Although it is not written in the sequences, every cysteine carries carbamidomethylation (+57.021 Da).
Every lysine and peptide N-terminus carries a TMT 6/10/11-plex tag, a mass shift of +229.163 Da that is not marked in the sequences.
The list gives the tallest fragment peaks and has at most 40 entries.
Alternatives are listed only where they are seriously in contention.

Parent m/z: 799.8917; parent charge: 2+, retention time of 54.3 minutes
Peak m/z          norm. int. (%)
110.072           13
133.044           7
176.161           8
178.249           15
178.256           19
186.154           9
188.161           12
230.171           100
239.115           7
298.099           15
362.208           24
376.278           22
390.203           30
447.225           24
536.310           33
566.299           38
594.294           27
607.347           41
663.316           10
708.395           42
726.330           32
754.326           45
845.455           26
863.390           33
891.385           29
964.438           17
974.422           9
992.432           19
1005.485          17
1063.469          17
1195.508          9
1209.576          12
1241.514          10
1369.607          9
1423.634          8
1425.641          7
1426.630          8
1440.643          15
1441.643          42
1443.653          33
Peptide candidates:
1) CGFCHTACK | 99%
Modifications: only the fixed ones; Elemental formula: C61[13C]8H109N17[15N]2O18S3; Error: +7.5 ppm; Explained intensity: 76%; Bonds covered: 8 of 8; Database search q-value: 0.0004; Organism: Desulfitobacterium hafniense
Marked peaks:
- cleaved tag, 230.171
- b4, 754.326
- y4, 708.395
- y3, 607.347
- a3, 566.299
- a5, 863.390
- y2, 536.310
- a4, 726.330
- b1, 390.203
- b5, 891.385
- b3, 594.294
- y5, 845.455
- a1, 362.208
- b2, 447.225
- y1, 376.278
- b6, 992.432
- b7, 1063.469
- a6, 964.438
- y6, 1005.485
- int(CH), 298.099
- imm. H, 110.072
- y8, 1209.576
- b6-H2O, 974.422
- int(HT), 239.115
- imm. C(cam), 133.044

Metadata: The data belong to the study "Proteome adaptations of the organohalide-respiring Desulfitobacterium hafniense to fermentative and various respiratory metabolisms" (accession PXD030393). The sample material stems from Desulfitobacterium hafniense DCB-2. Experimental condition: strain: DCB-2; material: cells; extract: OFF-Gel peptide fraction; fraction: 12. The digestion used trypsin. Instrument and fragmentation method: Orbitrap Fusion Lumos, HCD.